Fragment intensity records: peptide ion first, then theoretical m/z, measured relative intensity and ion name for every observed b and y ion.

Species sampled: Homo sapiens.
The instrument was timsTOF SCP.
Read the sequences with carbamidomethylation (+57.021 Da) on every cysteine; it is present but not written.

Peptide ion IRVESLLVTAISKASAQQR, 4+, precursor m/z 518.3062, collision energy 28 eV
(249.655, 100) "b(4)^2"
(369.261, 30) "b(3)"
(394.722, 39) "y(7)^2"
(438.238, 39) "y(8)^2"
(494.780, 38) "y(9)^2"
(498.303, 16) "b(4)"
(502.273, 22) "y(4)"
(530.299, 18) "y(10)^2"
(580.823, 25) "y(11)^2"
(585.336, 31) "b(5)"
(589.305, 42) "y(5)"
(630.357, 6) "y(12)^2"
(641.890, 46) "b(12)^2"
(660.342, 12) "y(6)"
(686.899, 35) "y(13)^2"
(698.420, 7) "b(6)"
(788.437, 18) "y(7)"
(811.504, 27) "b(7)"
(875.469, 13) "y(8)"

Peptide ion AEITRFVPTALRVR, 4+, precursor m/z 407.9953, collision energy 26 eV
(358.232, 93) "y(6)^2"
(406.759, 100) "y(7)^2"
(430.288, 57) "y(3)"
(529.827, 83) "y(9)^2"
(543.373, 52) "y(4)"
(571.320, 76) "b(5)"
(658.401, 51) "y(11)^2"
(715.457, 84) "y(6)"

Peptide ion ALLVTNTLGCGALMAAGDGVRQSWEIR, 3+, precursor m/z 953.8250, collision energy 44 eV
(288.203, 42) "y(2)"
(298.213, 100) "b(3)"
(397.281, 24) "b(4)"
(498.329, 47) "b(5)"
(537.296, 98) "y(8)^2"
(612.372, 47) "b(6)"
(651.831, 73) "y(11)^2"
(713.419, 45) "b(7)"
(788.388, 77) "y(14)^2"
(826.503, 54) "b(8)"
(880.449, 19) "y(16)^2"
(908.960, 44) "y(17)^2"
(1017.486, 19) "y(19)^2"
(1181.573, 57) "y(22)^2"

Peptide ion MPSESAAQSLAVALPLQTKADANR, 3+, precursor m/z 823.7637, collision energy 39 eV
(360.199, 87) "y(3)"
(445.175, 98) "b(4)"
(452.236, 87) "y(8)^2"
(475.226, 55) "y(4)"
(532.207, 45) "b(5)"
(546.263, 45) "y(5)"
(557.304, 10) "y(10)^2"
(603.244, 53) "b(6)"
(613.846, 10) "y(11)^2"
(649.365, 55) "y(12)^2"
(674.281, 52) "b(7)"
(674.358, 77) "y(6)"
(698.899, 56) "y(13)^2"
(734.418, 83) "y(14)^2"
(775.406, 10) "y(7)"
(802.340, 24) "b(8)"
(834.476, 64) "y(16)^2"
(889.372, 63) "b(9)"
(898.505, 100) "y(17)^2"
(903.464, 39) "y(8)"
(969.542, 76) "y(19)^2"
(1002.456, 32) "b(10)"
(1016.548, 53) "y(9)"
(1073.493, 72) "b(11)"
(1113.601, 52) "y(10)"

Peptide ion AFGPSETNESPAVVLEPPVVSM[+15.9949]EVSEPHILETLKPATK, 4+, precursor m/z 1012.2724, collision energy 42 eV
(319.198, 100) "y(3)"
(416.250, 50) "y(4)"
(589.262, 76) "b(6)"
(657.429, 42) "y(6)"
(933.395, 87) "b(9)"
(1000.604, 49) "y(9)"
(1013.530, 13) "y(18)^2"

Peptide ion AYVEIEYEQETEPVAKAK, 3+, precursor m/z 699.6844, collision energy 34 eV
(235.108, 21) "b(2)"
(334.176, 94) "b(3)"
(346.245, 79) "y(3)"
(417.282, 66) "y(4)"
(463.219, 26) "b(4)"
(576.303, 68) "b(5)"
(613.403, 38) "y(6)"
(615.322, 100) "y(11)^2"
(742.446, 53) "y(7)"
(761.375, 65) "y(13)^2"
(817.917, 74) "y(14)^2"
(843.493, 52) "y(8)"
(931.973, 75) "y(16)^2"
(972.536, 26) "y(9)"

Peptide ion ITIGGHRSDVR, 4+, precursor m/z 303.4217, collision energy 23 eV
(274.187, 100) "y(2)"
(385.207, 91) "y(6)^2"
(413.718, 70) "y(7)^2"
(442.228, 62) "y(8)^2"
(476.246, 43) "y(4)"
(632.347, 64) "y(5)"

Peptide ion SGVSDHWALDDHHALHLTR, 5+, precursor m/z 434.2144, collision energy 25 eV
(263.658, 45) "y(4)^2"
(276.167, 50) "y(2)"
(389.251, 100) "y(3)"
(424.248, 50) "y(7)^2"
(492.778, 66) "y(8)^2"
(526.310, 48) "y(4)"
(639.394, 40) "y(5)"
(699.865, 42) "y(12)^2"
(710.431, 43) "y(6)"
(847.490, 45) "y(7)"
(984.549, 37) "y(8)"
(1099.576, 46) "y(9)"

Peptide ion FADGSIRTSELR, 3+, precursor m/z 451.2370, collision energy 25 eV
(288.203, 75) "y(2)"
(381.217, 55) "y(6)^2"
(481.275, 30) "y(8)^2"
(504.278, 43) "y(4)"
(509.786, 73) "y(9)^2"
(567.299, 100) "y(10)^2"
(591.277, 16) "b(6)"
(602.818, 42) "y(11)^2"
(605.325, 28) "y(5)"

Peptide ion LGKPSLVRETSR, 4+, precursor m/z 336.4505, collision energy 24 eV
(262.151, 40) "y(2)"
(363.199, 53) "y(3)"
(474.267, 75) "y(8)^2"
(483.293, 42) "b(5)"
(492.241, 62) "y(4)"
(522.793, 100) "y(9)^2"

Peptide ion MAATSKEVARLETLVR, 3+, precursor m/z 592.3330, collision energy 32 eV
(274.122, 47) "b(3)"
(387.271, 19) "y(3)"
(479.296, 66) "y(8)^2"
(488.319, 36) "y(4)"
(528.830, 35) "y(9)^2"
(593.351, 73) "y(10)^2"
(617.362, 20) "y(5)"
(644.340, 40) "b(12)^2"
(657.399, 63) "y(11)^2"
(694.864, 48) "b(13)^2"
(700.915, 48) "y(12)^2"
(730.446, 40) "y(6)"
(751.406, 45) "b(14)^2"
(751.438, 100) "y(13)^2"
(786.957, 41) "y(14)^2"
(822.476, 59) "y(15)^2"

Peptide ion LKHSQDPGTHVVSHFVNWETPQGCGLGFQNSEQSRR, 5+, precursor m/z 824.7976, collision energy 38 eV
(242.186, 58) "b(2)"
(331.220, 51) "y(2)"
(546.311, 61) "y(4)"
(551.275, 66) "b(10)^2"
(576.281, 79) "y(9)^2"
(600.810, 71) "b(11)^2"
(604.792, 57) "y(10)^2"
(689.845, 56) "y(12)^2"
(693.860, 68) "b(13)^2"
(709.363, 100) "b(6)"
(762.385, 38) "y(6)"
(762.389, 74) "b(14)^2"
(769.860, 58) "y(13)^2"
(798.371, 49) "y(14)^2"
(835.924, 34) "b(15)^2"
(862.400, 21) "y(15)^2"
(863.437, 36) "b(8)"
(885.458, 51) "b(16)^2"
(910.926, 59) "y(16)^2"
(942.479, 8) "b(17)^2"
(961.450, 74) "y(17)^2"
(1101.544, 50) "b(10)"
(1176.033, 39) "y(20)^2"
(1371.646, 30) "b(24)^2"